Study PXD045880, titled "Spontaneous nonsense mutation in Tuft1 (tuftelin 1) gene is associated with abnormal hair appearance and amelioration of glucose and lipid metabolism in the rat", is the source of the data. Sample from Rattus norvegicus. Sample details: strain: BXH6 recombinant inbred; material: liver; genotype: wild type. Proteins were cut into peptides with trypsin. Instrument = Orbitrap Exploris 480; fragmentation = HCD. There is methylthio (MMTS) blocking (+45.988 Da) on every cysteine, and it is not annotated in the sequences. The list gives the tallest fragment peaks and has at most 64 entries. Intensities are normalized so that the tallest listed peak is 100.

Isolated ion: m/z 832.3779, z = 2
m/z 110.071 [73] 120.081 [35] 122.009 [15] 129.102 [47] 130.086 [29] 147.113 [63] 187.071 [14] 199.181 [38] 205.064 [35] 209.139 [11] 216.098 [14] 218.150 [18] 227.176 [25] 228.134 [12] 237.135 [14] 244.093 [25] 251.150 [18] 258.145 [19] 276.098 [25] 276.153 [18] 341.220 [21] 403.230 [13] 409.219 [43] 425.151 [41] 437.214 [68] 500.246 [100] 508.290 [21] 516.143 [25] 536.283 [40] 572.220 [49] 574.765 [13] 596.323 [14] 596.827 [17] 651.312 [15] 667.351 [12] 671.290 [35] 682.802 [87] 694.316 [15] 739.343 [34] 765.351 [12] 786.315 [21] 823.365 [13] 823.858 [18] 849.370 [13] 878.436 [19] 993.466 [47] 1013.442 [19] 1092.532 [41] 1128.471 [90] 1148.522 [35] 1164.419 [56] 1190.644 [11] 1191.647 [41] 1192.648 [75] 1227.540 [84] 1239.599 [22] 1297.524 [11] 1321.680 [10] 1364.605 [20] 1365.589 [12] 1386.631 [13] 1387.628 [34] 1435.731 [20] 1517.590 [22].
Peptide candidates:
1. GELHVDNIDVFCEK | 0.99
Modified residues: only the fixed ones
Calculated mass: 1662.7382 Da
Bond coverage: 12 of 13
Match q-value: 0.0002
Peak assignments: 147.113: y1, 276.153: y2, 425.151: y3, 572.220: y4, 671.290: y5, 786.315: y6, 1013.442: y8, 1128.471: y9, 1227.540: y10, 1364.605: y11, 682.802: y11 2+, 739.343: y12 2+, 187.071: b2, 437.214: b4, 536.283: b5, 651.312: b6, 765.351: b7, 878.436: b8, 993.466: b9, 1092.532: b10, 1239.599: b11, 129.102: y1-H2O, 130.086: y1-NH3, 258.145: y2-H2O, 409.219: a4, 508.290: a5, 823.365: precursor-H2O 2+, 823.858: precursor-NH3 2+, 209.139: internal HV-CO, 228.134: internal NI, 237.135: internal HV, 251.150: internal LH, 110.071: imm(H), 120.081: imm(F)